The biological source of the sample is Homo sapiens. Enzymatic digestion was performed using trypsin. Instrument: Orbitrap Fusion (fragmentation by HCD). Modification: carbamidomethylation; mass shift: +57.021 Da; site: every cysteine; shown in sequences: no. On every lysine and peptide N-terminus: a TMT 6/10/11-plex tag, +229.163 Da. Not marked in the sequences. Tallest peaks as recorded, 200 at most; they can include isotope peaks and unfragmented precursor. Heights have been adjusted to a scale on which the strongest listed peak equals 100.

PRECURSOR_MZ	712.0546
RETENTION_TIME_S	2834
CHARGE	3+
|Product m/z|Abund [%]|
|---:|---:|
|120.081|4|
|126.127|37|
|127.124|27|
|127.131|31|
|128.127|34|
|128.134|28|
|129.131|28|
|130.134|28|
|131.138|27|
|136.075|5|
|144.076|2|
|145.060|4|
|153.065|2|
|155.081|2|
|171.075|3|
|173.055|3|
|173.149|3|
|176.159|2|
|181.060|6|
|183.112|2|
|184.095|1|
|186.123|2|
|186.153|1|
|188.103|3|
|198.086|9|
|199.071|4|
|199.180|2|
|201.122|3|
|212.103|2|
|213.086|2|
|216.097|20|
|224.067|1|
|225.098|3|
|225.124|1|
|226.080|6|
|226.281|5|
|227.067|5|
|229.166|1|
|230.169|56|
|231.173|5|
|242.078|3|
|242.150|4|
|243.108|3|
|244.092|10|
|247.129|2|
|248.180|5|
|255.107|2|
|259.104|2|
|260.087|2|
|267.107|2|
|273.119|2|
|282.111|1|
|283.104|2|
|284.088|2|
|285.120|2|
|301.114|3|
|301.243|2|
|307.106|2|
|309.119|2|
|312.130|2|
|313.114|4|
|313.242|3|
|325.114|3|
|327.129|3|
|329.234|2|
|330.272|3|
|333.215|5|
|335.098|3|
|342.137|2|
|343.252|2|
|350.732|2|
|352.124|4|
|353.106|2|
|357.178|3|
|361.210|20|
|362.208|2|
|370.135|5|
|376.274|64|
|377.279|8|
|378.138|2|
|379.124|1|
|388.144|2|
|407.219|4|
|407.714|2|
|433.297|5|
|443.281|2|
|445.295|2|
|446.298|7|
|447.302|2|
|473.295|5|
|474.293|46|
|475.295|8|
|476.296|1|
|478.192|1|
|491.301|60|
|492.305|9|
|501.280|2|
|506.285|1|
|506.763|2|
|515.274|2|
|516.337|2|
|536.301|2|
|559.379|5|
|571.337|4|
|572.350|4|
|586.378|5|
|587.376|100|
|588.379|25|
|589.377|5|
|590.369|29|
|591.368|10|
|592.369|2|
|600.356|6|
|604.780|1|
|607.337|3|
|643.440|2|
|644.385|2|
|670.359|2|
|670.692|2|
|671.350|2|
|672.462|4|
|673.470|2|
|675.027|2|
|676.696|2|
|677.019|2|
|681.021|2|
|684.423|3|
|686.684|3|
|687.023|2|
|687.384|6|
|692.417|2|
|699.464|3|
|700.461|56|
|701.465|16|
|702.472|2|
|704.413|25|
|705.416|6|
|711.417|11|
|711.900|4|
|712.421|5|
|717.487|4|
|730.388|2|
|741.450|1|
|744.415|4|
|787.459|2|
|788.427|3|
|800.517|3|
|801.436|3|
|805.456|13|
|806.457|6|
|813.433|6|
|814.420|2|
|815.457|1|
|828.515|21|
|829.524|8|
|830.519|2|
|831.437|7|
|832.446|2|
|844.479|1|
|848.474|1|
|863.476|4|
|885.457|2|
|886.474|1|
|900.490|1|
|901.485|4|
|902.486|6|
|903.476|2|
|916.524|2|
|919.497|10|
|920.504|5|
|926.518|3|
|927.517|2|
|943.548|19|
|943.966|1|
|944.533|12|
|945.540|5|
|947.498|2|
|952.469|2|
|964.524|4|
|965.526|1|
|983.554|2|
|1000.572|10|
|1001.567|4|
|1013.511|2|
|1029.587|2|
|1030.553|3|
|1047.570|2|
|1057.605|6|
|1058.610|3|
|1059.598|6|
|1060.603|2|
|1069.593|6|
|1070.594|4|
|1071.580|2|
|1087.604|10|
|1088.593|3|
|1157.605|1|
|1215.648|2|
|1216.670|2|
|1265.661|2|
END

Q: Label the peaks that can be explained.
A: reporter ion 126.127, reporter ion 127.124, reporter ion 127.131, reporter ion 128.127, reporter ion 128.134, reporter ion 129.131, reporter ion 130.134, reporter ion 131.138, internal GS 145.060, internal DG 173.055, internal SQ-CO 188.103, internal SQ-H2O 198.086, internal SQ 216.097, tag ion 230.169, tag ion 13C 231.173, internal DGS-H2O 242.078, internal IQ 242.150, internal QN 243.108, internal QD 244.092, internal GSQ-H2O 255.107, internal DGS 260.087, internal GSQ 273.119, internal QDG 301.114, a1 333.215, internal IQD 357.178, b1 361.210, y1 376.274, y1 13C 377.279, internal QDGS 388.144, a2 446.298, a2 13C 447.302, y2-H2O 473.295, b2 474.293, b2 13C 475.295, b2 13C2 476.296, y2 491.301, y2 13C 492.305, y7-H2O^2+ 515.274, a3 559.379, b3 587.376, b3 13C 588.379, y3 590.369, y3 13C 591.368, y3 13C2 592.369, a4 672.462, a4 13C 673.470, y4-NH3 687.384, b4 700.461, b4 13C 701.465, b4 13C2 702.472, y4 704.413, y4 13C 705.416, y5-NH3 788.427, y5 805.456, y5 13C 806.457, b5 828.515, b5 13C 829.524, y6-H2O 901.485, y6 919.497, y6 13C 920.504, b6-NH3 926.518, b6-NH3 13C 927.517, b6 943.548, b7 1000.572, a8 1059.598, a8 13C 1060.603, b8-H2O 1069.593, b8-H2O 13C 1070.594, b8 1087.604, b9 1215.648

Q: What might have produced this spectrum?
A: MILIQDGSQNTNVDK
Est. probability: 99%
Other contenders: none

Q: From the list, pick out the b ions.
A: b1, b2, b3, b4, b5, b6, b7, b8 and b9.

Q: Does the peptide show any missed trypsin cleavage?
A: There are none.

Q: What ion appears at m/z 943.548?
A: mz=943.548; ion=b6; description=the first 6 residues (MILIQD), charge 1+

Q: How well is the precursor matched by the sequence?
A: The calculated m/z is 712.0575, so the error is -4.0 ppm.